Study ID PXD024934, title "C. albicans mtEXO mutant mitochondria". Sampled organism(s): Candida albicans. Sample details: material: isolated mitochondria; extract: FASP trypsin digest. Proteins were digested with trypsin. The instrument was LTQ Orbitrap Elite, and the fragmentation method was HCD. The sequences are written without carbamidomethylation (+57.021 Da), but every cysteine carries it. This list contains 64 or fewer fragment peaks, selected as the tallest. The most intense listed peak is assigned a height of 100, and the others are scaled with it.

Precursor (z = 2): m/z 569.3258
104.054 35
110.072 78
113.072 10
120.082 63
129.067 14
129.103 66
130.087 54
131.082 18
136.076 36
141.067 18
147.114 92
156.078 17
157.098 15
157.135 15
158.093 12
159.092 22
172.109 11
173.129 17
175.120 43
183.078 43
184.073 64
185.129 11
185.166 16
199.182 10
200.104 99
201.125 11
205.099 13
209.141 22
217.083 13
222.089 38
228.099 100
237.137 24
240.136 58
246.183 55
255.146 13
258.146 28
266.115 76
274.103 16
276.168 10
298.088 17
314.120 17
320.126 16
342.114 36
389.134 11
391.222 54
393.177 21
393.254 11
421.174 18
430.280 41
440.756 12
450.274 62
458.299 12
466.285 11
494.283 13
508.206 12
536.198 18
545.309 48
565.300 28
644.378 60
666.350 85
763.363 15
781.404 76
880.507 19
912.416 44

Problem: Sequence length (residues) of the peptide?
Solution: Length: 11 residues.

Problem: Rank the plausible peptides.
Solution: {"GSLVHVDAALR": 0.99}

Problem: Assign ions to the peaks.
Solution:
110.072: immonium H
158.093: y1-NH3
175.120: y1
240.136: b3-H2O
258.146: b3
391.222: y7++
430.280: y4
440.756: y8++
545.309: y5
644.378: y6
880.507: y8